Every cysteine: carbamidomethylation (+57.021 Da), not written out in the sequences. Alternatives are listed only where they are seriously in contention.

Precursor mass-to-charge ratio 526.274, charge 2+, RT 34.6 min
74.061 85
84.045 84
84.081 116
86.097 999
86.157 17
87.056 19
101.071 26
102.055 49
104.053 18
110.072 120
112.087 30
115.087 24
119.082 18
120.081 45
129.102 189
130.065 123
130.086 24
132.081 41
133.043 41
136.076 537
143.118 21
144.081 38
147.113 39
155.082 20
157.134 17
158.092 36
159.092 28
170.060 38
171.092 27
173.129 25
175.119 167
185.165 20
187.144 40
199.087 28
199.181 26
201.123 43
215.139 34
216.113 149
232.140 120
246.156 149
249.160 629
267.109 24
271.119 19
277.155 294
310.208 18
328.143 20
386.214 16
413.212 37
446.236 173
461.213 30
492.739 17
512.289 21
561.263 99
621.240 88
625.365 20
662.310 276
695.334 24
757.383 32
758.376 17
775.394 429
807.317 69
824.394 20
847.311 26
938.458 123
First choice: IYLTDAEAR
Assignment confidence: 99%
Competing matches: none close
Modified residues: none; Intensity explained: 69%
Annotation: 74.061 imm T, 84.045 imm E-H2O, 86.097 imm L/I, 102.055 imm E, 112.087 imm R-NH3, 136.076 imm Y, 158.092 y1-NH3, 175.119 y1, 187.144 internal-LT-CO, 215.139 internal-LT, 246.156 y2, 249.160 a2, 277.155 b2, 446.236 y4, 561.263 y5, 662.310 y6, 757.383 y7-H2O, 775.394 y7, 938.458 y8

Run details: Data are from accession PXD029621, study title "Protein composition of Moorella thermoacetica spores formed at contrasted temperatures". This one is from Moorella thermoacetica ATCC 39073. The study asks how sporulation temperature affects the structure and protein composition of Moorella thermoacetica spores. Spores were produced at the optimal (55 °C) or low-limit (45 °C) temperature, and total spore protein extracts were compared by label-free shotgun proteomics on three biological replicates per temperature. The sample: strain: ATCC 39073; material: spores; treatment: sporulation at 55 °C; medium: meat liver agar; extract: total spore protein extract. The proteins had been digested by trypsin. The fragmentation method was HCD, and the measurements were made on Exactive Plus.